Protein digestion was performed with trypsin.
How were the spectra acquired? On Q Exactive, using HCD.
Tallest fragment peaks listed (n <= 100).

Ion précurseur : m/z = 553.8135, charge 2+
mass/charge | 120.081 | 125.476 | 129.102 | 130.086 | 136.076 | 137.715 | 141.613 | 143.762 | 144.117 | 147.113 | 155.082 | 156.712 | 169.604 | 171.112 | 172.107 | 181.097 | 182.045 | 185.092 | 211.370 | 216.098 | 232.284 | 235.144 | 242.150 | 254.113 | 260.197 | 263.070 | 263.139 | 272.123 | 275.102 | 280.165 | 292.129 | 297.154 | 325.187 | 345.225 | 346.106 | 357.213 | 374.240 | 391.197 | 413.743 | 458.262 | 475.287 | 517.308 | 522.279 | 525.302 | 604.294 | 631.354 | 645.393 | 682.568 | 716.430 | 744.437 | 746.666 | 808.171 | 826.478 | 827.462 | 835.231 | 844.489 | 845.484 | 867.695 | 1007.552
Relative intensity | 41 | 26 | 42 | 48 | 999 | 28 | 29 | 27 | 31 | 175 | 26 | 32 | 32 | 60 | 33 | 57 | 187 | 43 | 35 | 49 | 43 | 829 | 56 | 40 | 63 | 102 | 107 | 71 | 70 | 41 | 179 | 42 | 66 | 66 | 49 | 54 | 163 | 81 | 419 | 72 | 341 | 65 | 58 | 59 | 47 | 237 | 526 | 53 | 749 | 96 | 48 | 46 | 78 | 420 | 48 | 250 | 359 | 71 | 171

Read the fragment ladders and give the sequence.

Precursor m/z = 553.8135, charge = 2+, neutral mass = 1105.612 Da.

y series, C-terminal residue first, counted from water plus a proton (19.018):
y1 147.113: +128.095 = K
y2 260.197: +113.084 = L/I
y3 374.240: +114.043 = N
y4 475.287: +101.047 = T
y6 645.393: +170.106 = a gap consistent with A + V, or G + L/I
y7 716.430: +71.037 = A
y8 844.489: +128.059 = Q
y9 1007.552: +163.063 = Y
Remainder from the last y ion to MH+: 99.07 = V

From a start of one proton (1.007), the b ions read from the N-terminal end:
b2 263.139: +262.132 = a gap consistent with V + Y
b3 391.197: +128.058 = Q

The steps fix VYQA<gap 170.106>TNLK, where a mass stands for residues that they leave open. Read L as L or I.

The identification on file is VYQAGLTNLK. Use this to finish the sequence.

Gap 170.106 -> GL (170.106)
Whole peptide: calculated 1105.613 Da, measured 1105.612.

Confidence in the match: high
Peak labels: y1 at 147.113 | y2 at 260.197 | y3 at 374.240 | y4 at 475.287 | y6 at 645.393 | y7 at 716.430 | y8 at 844.489 | y9 at 1007.552 | b2 at 263.139 | b3 at 391.197 | y1-H2O at 129.102 | y1-NH3 at 130.086 | y3-NH3 at 357.213 | y4-NH3 at 458.262 | y8-H2O at 826.478 | y8-NH3 at 827.462 | y8-H2O++ at 413.743 | a2 at 235.144 | int GL at 171.112 | int TN at 216.098 | int AGL at 242.150 | int YQ at 292.129 | imm Y at 136.076